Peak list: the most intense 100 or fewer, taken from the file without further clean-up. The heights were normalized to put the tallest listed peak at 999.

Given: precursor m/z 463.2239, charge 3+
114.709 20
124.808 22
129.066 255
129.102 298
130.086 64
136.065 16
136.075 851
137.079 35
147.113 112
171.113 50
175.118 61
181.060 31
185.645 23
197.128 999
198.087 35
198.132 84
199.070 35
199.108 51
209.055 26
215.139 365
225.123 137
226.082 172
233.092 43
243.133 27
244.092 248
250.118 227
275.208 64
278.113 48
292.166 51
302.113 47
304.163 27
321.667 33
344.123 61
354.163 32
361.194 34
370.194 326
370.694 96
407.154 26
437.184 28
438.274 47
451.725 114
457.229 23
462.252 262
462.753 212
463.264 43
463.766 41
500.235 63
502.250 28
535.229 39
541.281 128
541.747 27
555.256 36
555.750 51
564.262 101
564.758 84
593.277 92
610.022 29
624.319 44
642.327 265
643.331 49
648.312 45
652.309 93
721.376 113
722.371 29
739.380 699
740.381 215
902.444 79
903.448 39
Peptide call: EIENYPTCYKK [very high, 99%]
Mods: none; Chemical formula: C62H94N14O20S; Calculated mass: 1386.6490 Da; Error: +0.7 ppm; Share of listed intensity explained: 65%; Bonds covered: 8 of 10; Order taken from the database: E1-I2, E3-N4
Identified fragments:
136.075 immonium Y
739.380 y6
215.139 a2
370.194 y6++
129.102 y1-H2O
642.327 y5
244.092 internal EN
250.118 internal NY-CO
740.381 y6 isotope
226.082 internal EN-H2O
225.123 b2-H2O
541.281 y4
451.725 y7++
721.376 y6-H2O
147.113 y1
564.262 y9-H2O++
370.694 y6++ isotope
593.277 internal PTCYK
902.444 y7
275.208 y2
130.086 y1-NH3
500.235 y8-NH3++
199.108 internal PT
292.166 internal YK
171.113 internal PT-CO
643.331 y5 isotope
278.113 internal NY
438.274 y3
624.319 y5-H2O
903.448 y7 isotope
137.079 immonium Y isotope
321.667 y5++
354.163 b3-H2O
243.133 b2
407.154 internal ENY

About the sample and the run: Organisms in this study: Homo sapiens and Mus musculus. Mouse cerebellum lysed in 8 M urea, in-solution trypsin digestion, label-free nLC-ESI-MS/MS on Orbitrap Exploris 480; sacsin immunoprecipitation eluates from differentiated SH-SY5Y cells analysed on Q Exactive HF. The sample: strain: C57BL/6; material: cerebellum; genotype: wild type; extract: whole tissue lysate (8 M urea); method: Orbitrap Exploris 480. The digesting enzyme was trypsin. Precursor fragmentation: HCD.